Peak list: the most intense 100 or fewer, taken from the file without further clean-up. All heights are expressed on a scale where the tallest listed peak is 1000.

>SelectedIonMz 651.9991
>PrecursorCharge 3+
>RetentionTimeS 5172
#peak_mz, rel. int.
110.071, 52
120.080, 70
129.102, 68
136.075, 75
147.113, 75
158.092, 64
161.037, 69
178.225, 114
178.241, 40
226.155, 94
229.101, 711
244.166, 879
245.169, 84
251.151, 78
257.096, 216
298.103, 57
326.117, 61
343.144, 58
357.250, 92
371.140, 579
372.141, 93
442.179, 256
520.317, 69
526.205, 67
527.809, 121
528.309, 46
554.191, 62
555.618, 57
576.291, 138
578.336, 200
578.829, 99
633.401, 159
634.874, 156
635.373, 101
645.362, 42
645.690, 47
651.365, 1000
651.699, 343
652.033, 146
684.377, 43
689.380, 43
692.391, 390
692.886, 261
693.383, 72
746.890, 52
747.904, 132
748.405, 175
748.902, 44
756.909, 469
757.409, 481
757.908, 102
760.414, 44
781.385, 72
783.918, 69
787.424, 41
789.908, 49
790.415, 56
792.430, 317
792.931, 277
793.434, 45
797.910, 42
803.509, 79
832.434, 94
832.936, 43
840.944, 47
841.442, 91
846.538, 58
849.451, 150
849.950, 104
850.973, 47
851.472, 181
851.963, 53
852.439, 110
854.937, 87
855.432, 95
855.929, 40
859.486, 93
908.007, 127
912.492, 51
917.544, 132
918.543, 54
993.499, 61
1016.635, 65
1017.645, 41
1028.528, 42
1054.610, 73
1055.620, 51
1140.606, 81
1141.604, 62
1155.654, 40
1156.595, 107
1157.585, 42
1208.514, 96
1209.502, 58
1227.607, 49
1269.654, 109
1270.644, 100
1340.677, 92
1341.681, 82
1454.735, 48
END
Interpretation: C[Pyro-carbamidomethyl]INAEDITHNGIIYIPK
Certainty: likely
Observed mass: 1952.975 Da
Fragment matches:
  244.166 y2
  229.101 a2
  371.140 b3
  757.409 y13(2+) 13C
  756.909 y13(2+)
  692.391 y12(2+)
  792.430 y14(2+)
  792.931 y14(2+) 13C
  442.179 b4
  257.096 b2
  578.336 y10(2+)
  748.405 y13-NH3(2+)
  633.401 y5
  634.874 y11(2+)
  849.451 y15(2+)
  747.904 y13-H2O(2+)
  917.544 y8
  527.809 y9(2+)
  849.950 y15(2+) 13C
  757.908 y13(2+) 13C2
  635.373 y11(2+) 13C
  1208.514 b11
  226.155 y2-H2O
  372.141 b3 13C
  357.250 y3
  841.442 y15-NH3(2+) 13C
  245.169 y2 13C
  803.509 y7
  147.113 y1
  136.075 imm Y
  1054.610 y9
  783.918 y14-NH3(2+)
  520.317 y4
  129.102 y1-H2O
  554.191 b5-NH3
  343.144 a3
  918.543 y8 13C
  110.071 imm H
  1055.620 y9 13C
  840.944 y15-NH3(2+)
  528.309 y9(2+) 13C
  793.434 y14(2+) 13C2
  748.902 y13-NH3(2+) 13C
  1155.654 y10

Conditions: Digestion enzyme: trypsin. Instrument: Orbitrap Fusion Lumos (fragmentation by HCD).